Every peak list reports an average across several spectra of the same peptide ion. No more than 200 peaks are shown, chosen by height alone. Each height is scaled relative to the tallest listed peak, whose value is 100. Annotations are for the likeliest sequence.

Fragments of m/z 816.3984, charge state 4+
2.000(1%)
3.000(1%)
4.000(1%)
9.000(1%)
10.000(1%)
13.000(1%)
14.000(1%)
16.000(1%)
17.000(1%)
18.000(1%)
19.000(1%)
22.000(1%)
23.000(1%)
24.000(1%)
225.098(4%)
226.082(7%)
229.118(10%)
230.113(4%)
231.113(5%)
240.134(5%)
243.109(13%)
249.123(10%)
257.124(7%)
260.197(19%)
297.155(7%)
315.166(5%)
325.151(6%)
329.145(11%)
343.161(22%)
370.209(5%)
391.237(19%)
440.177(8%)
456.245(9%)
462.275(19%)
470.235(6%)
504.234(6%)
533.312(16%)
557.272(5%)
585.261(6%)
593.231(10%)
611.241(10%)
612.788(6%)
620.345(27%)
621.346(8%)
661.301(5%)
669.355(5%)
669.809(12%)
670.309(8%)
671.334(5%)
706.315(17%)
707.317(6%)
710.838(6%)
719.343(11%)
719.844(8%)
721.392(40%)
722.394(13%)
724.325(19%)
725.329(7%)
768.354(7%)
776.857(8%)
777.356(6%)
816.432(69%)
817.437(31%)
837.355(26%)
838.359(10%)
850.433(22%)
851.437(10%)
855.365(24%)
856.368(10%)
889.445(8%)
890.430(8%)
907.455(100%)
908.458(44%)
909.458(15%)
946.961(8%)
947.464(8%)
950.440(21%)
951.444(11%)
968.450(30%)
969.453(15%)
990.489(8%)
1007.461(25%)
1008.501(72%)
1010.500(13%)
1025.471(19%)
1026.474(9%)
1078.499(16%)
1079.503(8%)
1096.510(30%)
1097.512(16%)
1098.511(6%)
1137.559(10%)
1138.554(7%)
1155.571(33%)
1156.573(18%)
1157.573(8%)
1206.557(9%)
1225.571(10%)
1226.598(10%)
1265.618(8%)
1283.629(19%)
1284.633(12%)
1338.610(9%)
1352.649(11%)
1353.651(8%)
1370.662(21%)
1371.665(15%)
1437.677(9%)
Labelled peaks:
907.46 → y9
1008.50 → y10
908.46 → y9 13C
721.39 → y7
1155.57 → y11
968.45 → b9
1096.51 → b11
620.35 → y6
837.36 → b8-H2O
1007.46 → b10-H2O
855.37 → b8
850.43 → y8
343.16 → int DLN
950.44 → b9-H2O
1370.66 → y14
391.24 → y3
260.20 → y2
1025.47 → b10
1283.63 → y13
462.28 → y4
724.33 → b7
1156.57 → y11 13C
706.32 → b7-H2O
1097.51 → b11 13C
533.31 → y5
1078.50 → b11-H2O
909.46 → y9 13C2
1371.67 → y14 13C
969.45 → b9 13C
722.39 → y7 13C
243.11 → int QN
1284.63 → y13 13C
669.81 → b13(2+)
719.34 → b14(2+)
1352.65 → y14-H2O
329.15 → int NVD
951.44 → b9-H2O 13C
1226.60 → y12
838.36 → b8-H2O 13C
593.23 → b6-H2O
851.44 → y8 13C
229.12 → int DL
611.24 → b6
856.37 → b8 13C
1137.56 → y11-H2O
249.12 → int FT
1026.47 → b10 13C
456.25 → int DLNL
1437.68 → b14
1338.61 → b13
1206.56 → b12-H2O
1079.50 → b11-H2O 13C
621.35 → y6 13C
776.86 → b15(2+)
670.31 → b13(2+) 13C
946.96 → b18(2+)
719.84 → b14(2+) 13C
1157.57 → y11 13C2
1353.65 → y14-H2O 13C
1265.62 → y13-H2O
947.46 → b18(2+) 13C
889.45 → y9-H2O
297.16 → int NLS-H2O
725.33 → b7 13C
257.12 → int GAQ
1138.55 → y11-H2O 13C
1098.51 → b11 13C2
707.32 → b7-H2O 13C
612.79 → b12(2+)
777.36 → b15(2+) 13C
504.23 → b10-H2O(2+)
661.30 → b13-NH3(2+)
370.21 → int LGAQ
315.17 → int NLS
231.11 → int FT-H2O
230.11 → int SAA
225.10 → int SH
Best hit: EAEGSHIMLGAQNVDLNLSGAFTGETSAAMLK
Estimated probability: 0.99
Modified residues: none | Calculated mass: 3261.5646 Da | Share of listed intensity explained: 85% | Bond coverage: 23 of 31 | Organism: Escherichia coli | Order not fixed by the main ion series: E1-H6, L16-L18, L31-K32

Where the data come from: Taxonomy: Escherichia coli. How were the ions fragmented? By HCD.